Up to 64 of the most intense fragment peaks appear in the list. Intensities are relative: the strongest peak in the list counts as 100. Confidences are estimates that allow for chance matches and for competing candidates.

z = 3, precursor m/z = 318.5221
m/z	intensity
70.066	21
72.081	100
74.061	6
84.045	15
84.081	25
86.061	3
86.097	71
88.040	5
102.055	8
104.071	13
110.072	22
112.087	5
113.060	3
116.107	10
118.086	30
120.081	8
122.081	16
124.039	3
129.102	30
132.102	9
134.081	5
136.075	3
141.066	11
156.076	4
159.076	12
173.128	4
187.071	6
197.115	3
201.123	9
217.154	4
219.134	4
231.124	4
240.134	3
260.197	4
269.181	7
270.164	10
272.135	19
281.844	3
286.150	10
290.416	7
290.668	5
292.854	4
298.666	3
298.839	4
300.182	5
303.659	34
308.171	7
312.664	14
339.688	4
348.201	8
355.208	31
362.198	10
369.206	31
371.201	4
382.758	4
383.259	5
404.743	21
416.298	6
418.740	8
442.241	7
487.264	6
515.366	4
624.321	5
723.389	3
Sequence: RDSKHIVV
Confidence: very high, 98%
Modified residues: none
Elemental formula: C41H72N14O12
Theoretical neutral mass: 952.5454 Da
Error: -1.0 ppm
Share of listed intensity explained: 49%
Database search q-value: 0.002
Protein: Carnitine O-palmitoyltransferase 1, liver isoform (CPT1A, P50416)
Protein positions: 329-336
Organism: Homo sapiens
Neutral mass: 952.544 Da
Peak assignments: [(72.08, "imm V"), (84.08, "imm K-NH3"), (86.10, "imm L/I"), (88.04, "imm D"), (110.07, "imm H"), (112.09, "imm R-NH3"), (118.09, "y1"), (217.15, "y2"), (272.14, "b2"), (303.66, "b5-H2O++"), (312.66, "b5++"), (369.21, "b6++"), (418.74, "b7++"), (487.26, "b4"), (624.32, "b5")]

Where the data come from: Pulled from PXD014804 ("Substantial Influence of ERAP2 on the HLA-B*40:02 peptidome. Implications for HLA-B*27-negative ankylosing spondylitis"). The sample derives from Homo sapiens. Conditions of this sample: strain: HMy2.C1R transfected with HLA-B*40:02; material: B lymphoblastoid cells; extract: HLA class I-bound peptides (W6/32 immunoaffinity, acid elution). Measurement was carried out with no protease digestion. MS2 spectra: HCD, acquired on Q Exactive.